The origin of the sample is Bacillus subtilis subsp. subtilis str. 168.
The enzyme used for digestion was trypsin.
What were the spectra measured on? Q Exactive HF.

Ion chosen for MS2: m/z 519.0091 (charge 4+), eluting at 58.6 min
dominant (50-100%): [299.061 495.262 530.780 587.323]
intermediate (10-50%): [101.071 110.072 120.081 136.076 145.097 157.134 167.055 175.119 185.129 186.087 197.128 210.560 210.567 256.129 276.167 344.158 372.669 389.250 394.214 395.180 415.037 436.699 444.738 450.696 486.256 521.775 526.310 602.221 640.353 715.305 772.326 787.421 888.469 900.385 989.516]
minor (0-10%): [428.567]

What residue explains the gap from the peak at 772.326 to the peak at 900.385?
The distance between the peaks is 128.059, which fits the residue mass of glutamine (Q), 128.059.

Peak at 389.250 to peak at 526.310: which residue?
Delta = 137.060; match: histidine (H) (residue mass 137.059).

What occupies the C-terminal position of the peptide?
Arginine, symbol R.

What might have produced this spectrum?
YGHDEIGQLATTFNHLTR - 99%

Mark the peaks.
y_1 175.119
y_2 276.167
y_3 389.250
y_4 526.310
y_5 640.353
y_6 787.421
y_6++ 394.214
y_7 888.469
y_7++ 444.738
y_8 989.516
y_8++ 495.262
y_9++ 530.780
y_10++ 587.323
b_5 602.221
b_6 715.305
b_7 772.326
b_8 900.385
b_8++ 450.696
y_8-H2O++ 486.256
y_9-H2O++ 521.775
internal LA-CO 157.134
internal LA 185.129
internal GQ 186.087
Imm-Q 101.071
Imm-H 110.072
Imm-F 120.081
Imm-Y 136.076

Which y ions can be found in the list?
y1, y2, y3, y4, y5, y6, y7, y8, y9 and y10.

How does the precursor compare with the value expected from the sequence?
The deviation from the calculated m/z of 519.0092 is -0.1 ppm.